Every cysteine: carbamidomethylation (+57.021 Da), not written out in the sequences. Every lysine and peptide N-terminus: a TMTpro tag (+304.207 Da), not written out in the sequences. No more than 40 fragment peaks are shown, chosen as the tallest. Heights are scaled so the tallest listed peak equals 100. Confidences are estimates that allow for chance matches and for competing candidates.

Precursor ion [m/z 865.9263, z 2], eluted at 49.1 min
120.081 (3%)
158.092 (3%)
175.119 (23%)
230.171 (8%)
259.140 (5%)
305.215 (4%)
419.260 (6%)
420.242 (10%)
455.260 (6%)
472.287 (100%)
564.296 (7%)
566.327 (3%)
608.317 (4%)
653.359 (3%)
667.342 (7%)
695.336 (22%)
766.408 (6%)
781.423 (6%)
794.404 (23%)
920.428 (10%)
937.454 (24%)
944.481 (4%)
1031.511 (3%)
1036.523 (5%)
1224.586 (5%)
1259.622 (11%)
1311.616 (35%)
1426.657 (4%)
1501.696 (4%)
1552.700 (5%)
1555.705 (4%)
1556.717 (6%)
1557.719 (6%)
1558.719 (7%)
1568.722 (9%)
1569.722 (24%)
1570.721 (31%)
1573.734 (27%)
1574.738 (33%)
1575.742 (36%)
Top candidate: DSGMVPMTGFTQR
Estimated probability: 90%
Modified residues: only the fixed ones
Formula: C67[13C]7H120N18[15N]2O23S2
Monoisotopic mass: 1729.8452 Da
Explained intensity: 35%
Bond coverage: 7 of 12
From protein: Muskelin (MKLN1, Q9UL63)
Neutral mass: 1729.838 Da
Order not shown by the fragments: P6-T8, G9-Q12
Fragment assignments:
175.119,y1
608.317,y5
937.454,y8
1036.523,y9
1224.586,y11
1311.616,y12
420.242,b1
564.296,b3
695.336,b4
794.404,b5
158.092,y1-NH3
920.428,y8-NH3
667.342,a4
766.408,a5
120.081,immonium F
305.215,cleaved tag

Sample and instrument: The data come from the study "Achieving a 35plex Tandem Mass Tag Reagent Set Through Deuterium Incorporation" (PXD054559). Taxon: Homo sapiens. Experimental condition: material: cells. Enzyme used for proteolysis: trypsin. The spectra were recorded with HCD fragmentation.